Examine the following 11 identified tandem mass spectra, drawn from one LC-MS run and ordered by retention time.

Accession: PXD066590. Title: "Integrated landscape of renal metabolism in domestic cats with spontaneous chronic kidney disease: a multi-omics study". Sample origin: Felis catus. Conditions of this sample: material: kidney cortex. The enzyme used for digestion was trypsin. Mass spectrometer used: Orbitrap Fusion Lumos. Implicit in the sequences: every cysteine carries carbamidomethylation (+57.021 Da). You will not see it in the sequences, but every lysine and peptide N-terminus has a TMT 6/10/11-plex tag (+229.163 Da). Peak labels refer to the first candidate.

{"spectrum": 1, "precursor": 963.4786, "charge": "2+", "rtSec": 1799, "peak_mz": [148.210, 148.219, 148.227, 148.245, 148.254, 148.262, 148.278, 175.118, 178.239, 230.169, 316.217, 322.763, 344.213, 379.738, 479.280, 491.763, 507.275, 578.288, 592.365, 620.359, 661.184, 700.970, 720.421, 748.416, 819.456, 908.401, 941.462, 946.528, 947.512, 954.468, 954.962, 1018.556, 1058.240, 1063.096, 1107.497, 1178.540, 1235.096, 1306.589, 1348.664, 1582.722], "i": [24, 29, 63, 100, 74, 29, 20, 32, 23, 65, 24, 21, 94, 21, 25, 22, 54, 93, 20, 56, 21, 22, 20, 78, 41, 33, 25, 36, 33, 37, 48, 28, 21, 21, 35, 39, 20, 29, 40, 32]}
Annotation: y1+ at 175.118; y5+ at 578.288; y8+ at 908.401; y10+ at 1107.497; y11+ at 1178.540; y12+ at 1306.589; b1+ at 344.213; b2+ at 507.275; b3+ at 620.359; b4+ at 748.416; b5+ at 819.456; b6+ at 947.512; b7+ at 1018.556; b10+ at 1348.664; a1+ at 316.217; a2+ at 479.280; a3+ at 592.365; a4+ at 720.421; precursor-H2O++ at 954.468; precursor-NH3++ at 954.962; intact tag at 230.169
Proposed peptide: NYLQAQASQDSTSQR
Probability correct: 99%
Protein: Acyl-coenzyme A oxidase (ACOX2, A0ABI7YSE2) | Location: 454-468 | Neutral mass: 1924.943 Da

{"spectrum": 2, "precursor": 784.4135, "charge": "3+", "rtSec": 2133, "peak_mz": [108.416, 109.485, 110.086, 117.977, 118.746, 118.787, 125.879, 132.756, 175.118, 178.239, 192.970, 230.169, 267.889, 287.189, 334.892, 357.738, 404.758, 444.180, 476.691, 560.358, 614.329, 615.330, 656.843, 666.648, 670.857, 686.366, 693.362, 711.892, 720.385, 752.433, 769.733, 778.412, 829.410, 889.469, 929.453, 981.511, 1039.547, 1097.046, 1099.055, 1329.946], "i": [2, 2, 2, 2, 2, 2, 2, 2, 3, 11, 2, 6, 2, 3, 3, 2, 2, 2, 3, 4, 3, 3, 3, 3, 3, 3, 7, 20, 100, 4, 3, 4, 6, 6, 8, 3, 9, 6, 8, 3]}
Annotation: y1+ at 175.118; y8+ at 829.410; y10+ at 1039.547; y14++ at 711.892; b1+ at 287.189; b5+ at 615.330; b6+ at 686.366; b9+ at 929.453; b13++ at 656.843; b18++ at 889.469; b20++ at 981.511; precursor-H2O+++ at 778.412; intact tag at 230.169
Proposed peptide: GEGAAAAGDGLGRPLGPTPSQSR
Probability correct: 90%
Protein: Solute carrier family 12 member 2 (SLC12A2, A0ABI7YV03) | Location: 58-80 | Neutral mass: 2350.219 Da

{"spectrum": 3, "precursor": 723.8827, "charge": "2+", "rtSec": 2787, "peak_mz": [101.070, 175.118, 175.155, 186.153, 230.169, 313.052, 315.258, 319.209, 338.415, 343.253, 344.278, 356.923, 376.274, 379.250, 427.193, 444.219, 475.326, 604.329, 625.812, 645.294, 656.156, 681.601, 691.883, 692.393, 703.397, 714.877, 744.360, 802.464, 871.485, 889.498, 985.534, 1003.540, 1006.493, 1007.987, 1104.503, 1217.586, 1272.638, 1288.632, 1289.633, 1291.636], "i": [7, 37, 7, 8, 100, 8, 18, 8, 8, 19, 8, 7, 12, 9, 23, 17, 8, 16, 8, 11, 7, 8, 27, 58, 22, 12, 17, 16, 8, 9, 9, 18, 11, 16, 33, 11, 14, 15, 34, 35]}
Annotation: y1+ at 175.118; y4+ at 444.219; y6+ at 645.294; y7+ at 744.360; y10+ at 1104.503; b1+ at 343.253; b3+ at 604.329; b4+ at 703.397; b5+ at 802.464; b6+ at 889.498; b7+ at 1003.540; b10+ at 1272.638; y4-NH3+ at 427.193; b6-H2O+ at 871.485; b7-H2O+ at 985.534; a1+ at 315.258; precursor-H2O++ at 714.877; intact tag at 230.169
Proposed peptide: ITCVVSNPGDR
Probability correct: 99%
Neutral mass: 1445.751 Da

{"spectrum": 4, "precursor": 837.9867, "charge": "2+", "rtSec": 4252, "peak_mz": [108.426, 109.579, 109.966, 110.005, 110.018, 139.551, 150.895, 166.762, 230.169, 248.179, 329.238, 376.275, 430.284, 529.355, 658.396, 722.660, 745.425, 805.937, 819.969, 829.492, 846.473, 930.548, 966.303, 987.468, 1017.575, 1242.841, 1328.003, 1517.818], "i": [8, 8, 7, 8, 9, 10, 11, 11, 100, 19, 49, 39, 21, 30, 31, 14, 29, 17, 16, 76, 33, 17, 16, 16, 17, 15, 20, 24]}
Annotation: y1+ at 376.275; y5+ at 829.492; y6+ at 930.548; y7+ at 1017.575; b1+ at 329.238; b2+ at 430.284; b3+ at 529.355; b4+ at 658.396; b5+ at 745.425; b6+ at 846.473; intact tag at 230.169
Proposed peptide: VTVESTPNLEK
Probability correct: 99%
Protein: Microtubule associated protein 7 (MAP7, A0ABI7WUP8) | Location: 684-694 | Neutral mass: 1673.959 Da

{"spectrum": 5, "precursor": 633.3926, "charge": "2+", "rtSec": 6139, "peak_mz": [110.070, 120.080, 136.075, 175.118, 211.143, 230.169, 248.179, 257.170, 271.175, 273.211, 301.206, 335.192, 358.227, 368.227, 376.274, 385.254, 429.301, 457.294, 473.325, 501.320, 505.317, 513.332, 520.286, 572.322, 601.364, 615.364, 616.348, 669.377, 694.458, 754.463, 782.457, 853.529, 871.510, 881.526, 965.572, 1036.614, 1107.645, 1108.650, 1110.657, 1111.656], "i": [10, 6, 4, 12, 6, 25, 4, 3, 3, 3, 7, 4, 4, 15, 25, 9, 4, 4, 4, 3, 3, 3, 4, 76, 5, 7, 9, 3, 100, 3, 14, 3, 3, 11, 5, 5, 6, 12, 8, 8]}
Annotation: y1+ at 175.118; y3+ at 385.254; y6+ at 694.458; y9+ at 965.572; b1+ at 301.206; b2+ at 358.227; b3+ at 457.294; b4+ at 572.322; b5+ at 669.377; b6+ at 782.457; b7+ at 881.526; y2-NH3+ at 271.175; y3-NH3+ at 368.227; a1+ at 273.211; a3+ at 429.301; a6+ at 754.463; a7+ at 853.529; int PL at 211.143; intact tag at 230.169
Proposed peptide: AGVDPLVPLR
Probability correct: 99%
Protein: N-acetyl-D-glucosamine kinase (NAGK, A0ABI7XNZ7) | Location: 83-92 | Neutral mass: 1264.771 Da

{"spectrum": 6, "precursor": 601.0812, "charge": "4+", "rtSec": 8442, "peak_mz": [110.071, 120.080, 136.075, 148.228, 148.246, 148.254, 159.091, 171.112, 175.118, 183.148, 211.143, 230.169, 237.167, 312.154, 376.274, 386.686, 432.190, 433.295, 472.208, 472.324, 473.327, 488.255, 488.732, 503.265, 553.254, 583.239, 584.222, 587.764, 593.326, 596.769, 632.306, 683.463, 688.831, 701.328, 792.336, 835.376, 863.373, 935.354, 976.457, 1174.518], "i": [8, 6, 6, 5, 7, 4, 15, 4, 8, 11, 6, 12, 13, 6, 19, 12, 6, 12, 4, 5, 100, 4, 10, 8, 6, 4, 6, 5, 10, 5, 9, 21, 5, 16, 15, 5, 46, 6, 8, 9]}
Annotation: y1+ at 376.274; y2+ at 473.327; y2++ at 237.167; y4+ at 683.463; b3+ at 503.265; b4+ at 632.306; b5+ at 792.336; b6+ at 863.373; b7+ at 976.457; b9-H2O+ at 1174.518; a6+ at 835.376; int AV at 171.112; int PI-CO at 183.148; int PI at 211.143; intact tag at 230.169
Proposed peptide: GTDECAIESIAVAATPIPK
Probability correct: 90%
Protein: Dipeptidyl peptidase 1 (CTSC, A0ABI7Y3X7) | Location: 444-462 | Neutral mass: 2400.296 Da

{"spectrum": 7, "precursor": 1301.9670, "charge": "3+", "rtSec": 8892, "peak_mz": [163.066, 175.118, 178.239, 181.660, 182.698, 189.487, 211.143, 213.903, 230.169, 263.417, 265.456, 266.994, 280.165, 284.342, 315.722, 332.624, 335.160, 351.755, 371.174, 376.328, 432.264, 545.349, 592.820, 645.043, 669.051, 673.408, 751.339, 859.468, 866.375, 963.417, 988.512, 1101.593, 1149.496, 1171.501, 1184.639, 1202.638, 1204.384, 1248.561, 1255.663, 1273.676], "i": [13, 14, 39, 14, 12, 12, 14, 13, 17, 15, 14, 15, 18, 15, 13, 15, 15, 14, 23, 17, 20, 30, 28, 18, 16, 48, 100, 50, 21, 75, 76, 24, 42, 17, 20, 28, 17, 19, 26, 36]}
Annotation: y1+ at 175.118; y7+ at 751.339; y8+ at 866.375; y9+ at 963.417; y10+ at 1149.496; y11+ at 1248.561; b2+ at 432.264; b3+ at 545.349; b4+ at 673.408; b6+ at 859.468; b7+ at 988.512; b8+ at 1101.593; b9+ at 1202.638; b10+ at 1273.676; b9-H2O+ at 1184.639; b10-H2O+ at 1255.663; int PI at 211.143; int PIC at 371.174; intact tag at 230.169
Proposed peptide: TTIQGEEITAPICISPTGFHCLVWPDGEMSTAR
Probability correct: 90%
Protein: FMN hydroxy acid dehydrogenase domain-containing protein (HAO2, A0ABI8A0E3) | Location: 62-94 | Neutral mass: 3902.879 Da

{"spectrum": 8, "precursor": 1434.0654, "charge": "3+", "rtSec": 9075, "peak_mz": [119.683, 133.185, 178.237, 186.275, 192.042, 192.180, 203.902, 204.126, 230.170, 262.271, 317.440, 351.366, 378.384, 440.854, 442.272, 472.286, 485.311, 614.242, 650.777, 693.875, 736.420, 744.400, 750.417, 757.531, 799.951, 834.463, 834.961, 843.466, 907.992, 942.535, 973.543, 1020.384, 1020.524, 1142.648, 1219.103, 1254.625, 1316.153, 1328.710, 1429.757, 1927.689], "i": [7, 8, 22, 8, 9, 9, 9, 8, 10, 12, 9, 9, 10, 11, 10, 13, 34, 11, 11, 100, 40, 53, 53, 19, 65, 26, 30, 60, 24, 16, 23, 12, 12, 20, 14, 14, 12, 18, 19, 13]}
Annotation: y4+ at 472.286; y8+ at 744.400; y9+ at 843.466; y10+ at 942.535; y12+ at 1142.648; y14+ at 1328.710; y15+ at 1429.757; b3+ at 757.531; b5++ at 485.311; b9++ at 693.875; b10++ at 750.417; b11++ at 799.951; b14++ at 973.543; b18++ at 1219.103; b19++ at 1254.625; b12-H2O++ at 834.463; b13-H2O++ at 907.992; intact tag at 230.170; b12-H2O++ M+1 at 834.961
Proposed peptide: IGKPDECAGIVSFLCSEDASYITGETVVVGGGTPSRL
Probability correct: 90%
Protein: Dehydrogenase/reductase SDR family member 4 (LOC101098145, A0ABI7ZVV6) | Location: 208-244 | Neutral mass: 4299.174 Da

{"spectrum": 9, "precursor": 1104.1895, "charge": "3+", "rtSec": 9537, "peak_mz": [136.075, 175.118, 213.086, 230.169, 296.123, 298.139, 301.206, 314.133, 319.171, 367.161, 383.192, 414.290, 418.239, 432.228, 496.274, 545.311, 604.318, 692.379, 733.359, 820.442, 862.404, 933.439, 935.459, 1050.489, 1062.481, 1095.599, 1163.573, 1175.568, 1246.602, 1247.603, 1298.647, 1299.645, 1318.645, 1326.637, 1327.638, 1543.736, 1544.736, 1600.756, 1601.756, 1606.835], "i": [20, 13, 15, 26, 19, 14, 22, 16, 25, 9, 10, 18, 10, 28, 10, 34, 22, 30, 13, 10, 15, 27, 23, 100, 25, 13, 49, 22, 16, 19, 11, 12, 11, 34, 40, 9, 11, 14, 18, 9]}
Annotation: y1+ at 175.118; y3+ at 319.171; y4+ at 418.239; y5+ at 604.318; y6+ at 733.359; y7+ at 862.404; y8+ at 933.439; y9+ at 1062.481; y10+ at 1175.568; y11+ at 1246.602; y14+ at 1543.736; y15+ at 1600.756; b2+ at 432.228; b3+ at 545.311; b4+ at 692.379; b5+ at 820.442; b6+ at 935.459; b7+ at 1050.489; b8+ at 1163.573; b9+ at 1326.637; a9+ at 1298.647; int PD at 213.086; int PDT-H2O at 296.123; int PEA at 298.139; int PDT at 314.133; immonium Y at 136.075; intact tag at 230.169; y11+ M+1 at 1247.603; a9+ M+1 at 1299.645; b9+ M+1 at 1327.638; y14+ M+1 at 1544.736; y15+ M+1 at 1601.756
Proposed peptide: SDLFQDDLYPDTAGPEAALEAEEWVSGR
Probability correct: 99%
Protein: Coronin (CORO1B, A0ABI8A6A9) | Location: 503-530 | Neutral mass: 3309.547 Da

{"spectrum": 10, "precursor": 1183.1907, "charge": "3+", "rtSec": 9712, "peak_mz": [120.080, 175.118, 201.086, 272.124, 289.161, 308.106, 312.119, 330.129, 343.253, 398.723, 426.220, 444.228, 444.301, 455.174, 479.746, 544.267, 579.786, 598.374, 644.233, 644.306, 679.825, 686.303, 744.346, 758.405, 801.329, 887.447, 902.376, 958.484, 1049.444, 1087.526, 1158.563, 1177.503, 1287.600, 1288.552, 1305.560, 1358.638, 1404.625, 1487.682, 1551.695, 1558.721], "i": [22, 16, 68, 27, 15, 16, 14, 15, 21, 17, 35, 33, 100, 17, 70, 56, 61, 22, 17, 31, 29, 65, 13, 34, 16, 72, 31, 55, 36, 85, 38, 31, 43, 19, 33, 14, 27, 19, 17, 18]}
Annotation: y1+ at 175.118; y2+ at 289.161; y3+ at 426.220; y5+ at 686.303; y6+ at 801.329; y7+ at 902.376; y8+ at 1049.444; y9+ at 1177.503; y10+ at 1305.560; y11+ at 1404.625; y12+ at 1551.695; b1+ at 343.253; b2+ at 444.301; b4+ at 598.374; b5+ at 758.405; b6+ at 887.447; b7+ at 958.484; b8+ at 1087.526; b9+ at 1158.563; b10+ at 1287.600; b11+ at 1358.638; b12+ at 1487.682; b13+ at 1558.721; int EA at 201.086; int AEA at 272.124; int CF at 308.106; int EAE-H2O at 312.119; int EAE at 330.129; int CFF at 455.174; int PGCEAE at 644.233; immonium F at 120.080
Proposed peptide: LTPGCEAEAEAEAMCFFVQQFTDMEHNR
Probability correct: 99%
Protein: Fatty acid synthase (FASN, A0ABI7YDG3) | Location: 2512-2539 | Neutral mass: 3546.550 Da

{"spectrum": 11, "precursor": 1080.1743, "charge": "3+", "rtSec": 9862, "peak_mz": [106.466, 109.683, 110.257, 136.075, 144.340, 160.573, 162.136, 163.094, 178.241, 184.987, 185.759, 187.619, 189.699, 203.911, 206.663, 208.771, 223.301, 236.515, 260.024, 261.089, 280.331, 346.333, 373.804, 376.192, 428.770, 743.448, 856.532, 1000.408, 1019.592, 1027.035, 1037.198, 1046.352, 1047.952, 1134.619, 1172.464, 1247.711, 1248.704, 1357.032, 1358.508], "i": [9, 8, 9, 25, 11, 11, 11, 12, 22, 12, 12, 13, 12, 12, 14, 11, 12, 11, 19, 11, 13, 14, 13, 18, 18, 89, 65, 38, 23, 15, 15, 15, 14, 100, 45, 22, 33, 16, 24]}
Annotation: y3+ at 376.192; y8+ at 1000.408; y10+ at 1172.464; y12+ at 1358.508; b5+ at 743.448; b6+ at 856.532; b7+ at 1019.592; b8+ at 1134.619; b9+ at 1247.711; int EM at 261.089; immonium Y at 136.075; b9+ M+1 at 1248.704
Proposed peptide: LLASEIYDILQSSSMADGDSYNEMNSR
Probability correct: 90%
Protein: Armadillo repeat-containing protein 1 (ARMC1, A0ABI7WBX9) | Location: 101-127 | Neutral mass: 3237.501 Da